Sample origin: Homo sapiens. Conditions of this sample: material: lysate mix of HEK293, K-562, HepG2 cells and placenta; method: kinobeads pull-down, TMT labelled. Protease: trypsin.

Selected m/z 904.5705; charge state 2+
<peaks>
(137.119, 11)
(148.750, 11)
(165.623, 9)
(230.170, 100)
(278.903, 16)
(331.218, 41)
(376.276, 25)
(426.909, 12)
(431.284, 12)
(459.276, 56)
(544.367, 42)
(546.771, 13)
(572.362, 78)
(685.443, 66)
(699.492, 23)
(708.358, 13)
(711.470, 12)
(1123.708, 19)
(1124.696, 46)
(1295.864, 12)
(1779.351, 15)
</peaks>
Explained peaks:
y1 +K(+229.16) 376.28
y4 +PLL 699.49
y8 1123.71
b1 +(+229.16)-T 331.22
b2 +Q 459.28
b3 +I 572.36
b4 +L 685.44
a2 431.28
a3 544.37
intact tag 230.17
First choice: (+229.16)-TQILPPTEPLLK(+229.16)
ID confidence: secure
Not ruled out: none found
Mods: a TMT 6/10/11-plex tag on the N-terminus and a TMT 6/10/11-plex tag on K12; Elemental formula: C79[13C]8H148N16[15N]2O22; Calculated monoisotopic mass: 1807.1225 Da; Matched intensity: 73%; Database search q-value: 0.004; Protein's organism: Homo sapiens; Cleavage: one end was not made by the enzyme